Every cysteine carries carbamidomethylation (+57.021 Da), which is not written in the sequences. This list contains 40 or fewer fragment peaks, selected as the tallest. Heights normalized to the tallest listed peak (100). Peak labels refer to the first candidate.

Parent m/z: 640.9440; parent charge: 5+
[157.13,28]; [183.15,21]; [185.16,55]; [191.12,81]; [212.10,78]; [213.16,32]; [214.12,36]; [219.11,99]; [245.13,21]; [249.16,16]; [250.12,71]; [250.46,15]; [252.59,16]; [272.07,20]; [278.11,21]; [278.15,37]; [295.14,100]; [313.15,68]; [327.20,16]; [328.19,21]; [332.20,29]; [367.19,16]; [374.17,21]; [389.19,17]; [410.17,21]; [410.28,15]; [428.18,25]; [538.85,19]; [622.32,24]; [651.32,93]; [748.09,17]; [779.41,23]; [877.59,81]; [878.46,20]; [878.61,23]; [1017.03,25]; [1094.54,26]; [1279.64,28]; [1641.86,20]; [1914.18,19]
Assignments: 278.15 (y2 +MK), 651.32 (y5 +PFE), 779.41 (y6 +K), 1094.54 (y8 +WE), 1279.64 (y10 +GK), 1641.86 (y13 +SFK), 213.16 (b2 +VL), 328.19 (b3 +D), 389.19 (y3-H2O), 622.32 (b6-H2O), 185.16 (a2), 295.14 (internal PNT-H2O), 313.15 (internal PNT), 327.20 (internal LVN), 332.20 (internal FAL), 374.17 (internal PFE), 428.18 (internal DPNT)
Peptide candidates:
- VLDPNTVFALVNYISFKGKWEKPFEMK	90%
Mods: none; Error: +1.7 ppm; Share of listed intensity explained: 45%; Backbone bonds with an ion: 8 of 26; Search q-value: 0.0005; Protein: Alpha-1-antiproteinase (SERPINA1, P34955); Species: Bos taurus; Neutral mass: 3199.684 Da

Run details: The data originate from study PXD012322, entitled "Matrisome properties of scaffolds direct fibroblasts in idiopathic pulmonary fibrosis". The origin of the sample is Homo sapiens. Sample conditions: clinical group: healthy. Protein digestion was performed with trypsin. Acquisition: HCD on Q Exactive.